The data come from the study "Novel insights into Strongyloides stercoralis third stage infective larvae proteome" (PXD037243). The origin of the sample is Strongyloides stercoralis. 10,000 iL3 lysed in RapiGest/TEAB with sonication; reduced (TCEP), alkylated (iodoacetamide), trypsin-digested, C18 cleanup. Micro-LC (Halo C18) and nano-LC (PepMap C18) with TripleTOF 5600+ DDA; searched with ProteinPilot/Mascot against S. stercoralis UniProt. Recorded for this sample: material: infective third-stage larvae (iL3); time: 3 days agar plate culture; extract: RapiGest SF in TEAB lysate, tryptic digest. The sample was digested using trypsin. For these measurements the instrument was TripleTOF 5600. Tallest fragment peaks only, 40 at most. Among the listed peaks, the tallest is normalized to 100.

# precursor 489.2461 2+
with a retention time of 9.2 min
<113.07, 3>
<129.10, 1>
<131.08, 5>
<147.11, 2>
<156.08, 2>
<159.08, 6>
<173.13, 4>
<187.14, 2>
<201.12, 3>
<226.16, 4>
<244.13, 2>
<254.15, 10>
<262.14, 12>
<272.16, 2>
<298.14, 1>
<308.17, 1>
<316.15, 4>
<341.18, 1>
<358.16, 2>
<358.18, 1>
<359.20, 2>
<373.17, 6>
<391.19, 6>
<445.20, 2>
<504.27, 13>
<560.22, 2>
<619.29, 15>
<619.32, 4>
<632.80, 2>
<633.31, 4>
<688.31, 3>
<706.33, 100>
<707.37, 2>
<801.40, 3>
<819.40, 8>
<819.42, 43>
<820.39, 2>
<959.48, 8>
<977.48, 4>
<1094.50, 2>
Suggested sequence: GTISDLEDK (99%)
Calculated monoisotopic mass: 976.4713 Da
Precursor error: +6.5 ppm
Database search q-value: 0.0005
Measured neutral mass: 976.478 Da
Stretches of unproven order: G1-T2
Peak annotations: y6 706.33, y5 619.29, y4 504.27, y2 262.14, b3-H2O 254.15, y7 819.40, b2 159.08, y3-H2O 373.17, y3 391.19, a2 131.08, int IS-CO 173.13, int ISD 316.15, prec 977.48, y7-H2O 801.40, y6-H2O 688.31, int IS 201.12, b4 359.20, int SDLE 445.20, y1 147.11, b3 272.16, y2-H2O 244.13, int ISD-H2O 298.14, y1-H2O 129.10, b4-H2O 341.18